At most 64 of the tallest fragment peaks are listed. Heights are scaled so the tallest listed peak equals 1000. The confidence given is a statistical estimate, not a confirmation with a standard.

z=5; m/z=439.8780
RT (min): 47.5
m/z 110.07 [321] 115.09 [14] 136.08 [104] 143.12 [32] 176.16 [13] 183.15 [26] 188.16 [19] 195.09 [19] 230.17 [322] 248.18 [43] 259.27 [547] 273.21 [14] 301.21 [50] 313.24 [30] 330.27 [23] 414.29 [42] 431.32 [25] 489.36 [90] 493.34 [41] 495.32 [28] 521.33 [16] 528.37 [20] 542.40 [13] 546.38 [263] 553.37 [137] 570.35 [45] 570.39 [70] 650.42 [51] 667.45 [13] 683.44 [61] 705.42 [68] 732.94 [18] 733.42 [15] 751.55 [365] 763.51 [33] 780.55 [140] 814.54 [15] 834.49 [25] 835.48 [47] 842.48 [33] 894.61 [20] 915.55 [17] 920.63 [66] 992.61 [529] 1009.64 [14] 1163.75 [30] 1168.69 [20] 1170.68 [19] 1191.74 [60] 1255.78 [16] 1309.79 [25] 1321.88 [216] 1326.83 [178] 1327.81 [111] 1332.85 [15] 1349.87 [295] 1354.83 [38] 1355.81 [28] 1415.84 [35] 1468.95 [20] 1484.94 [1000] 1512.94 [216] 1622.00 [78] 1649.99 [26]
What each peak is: 489.36 y2 +LK[TMT6plex], 546.38 y3 +G, 683.44 y4 +H, 1415.84 y8, 301.21 b1 +[TMT6plex]-A, 414.29 b2 +L, 570.39 b3 +R, 667.45 b4 +P, 992.61 b7 +LPD, 1349.87 b8 +K[TMT6plex], 1512.94 b9 +Y, 1649.99 b10 +H, 528.37 y3-H2O, 553.37 b3-NH3, 650.42 b4-NH3, 763.51 b5-NH3, 1332.85 b8-NH3, 273.21 a1, 542.40 a3, 1321.88 a8, 1484.94 a9, 1622.00 a10, 570.35 int PDK[TMT6plex], 110.07 imm(H), 136.08 imm(Y), 230.17 whole tag
Peptide call: [TMT6plex]-ALRPLPDK[TMT6plex]YHGLK[TMT6plex]
Match confidence: very strong
Mods: a TMT 6/10/11-plex tag on the N-terminus, a TMT 6/10/11-plex tag on K8 and a TMT 6/10/11-plex tag on K13
Elemental formula: C94[13C]12H174N23[15N]3O23
Calculated monoisotopic mass: 2194.3559 Da
Precursor mass error: -1.0 ppm
Organism: Bacillus subtilis
Measured neutral mass: 2194.354 Da
Residues whose order the peaks leave open: P6-D7, L12-K13

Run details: The sample was sourced from Bacillus subtilis PY79. Digestion of the proteins employed trypsin. Run on Orbitrap Fusion.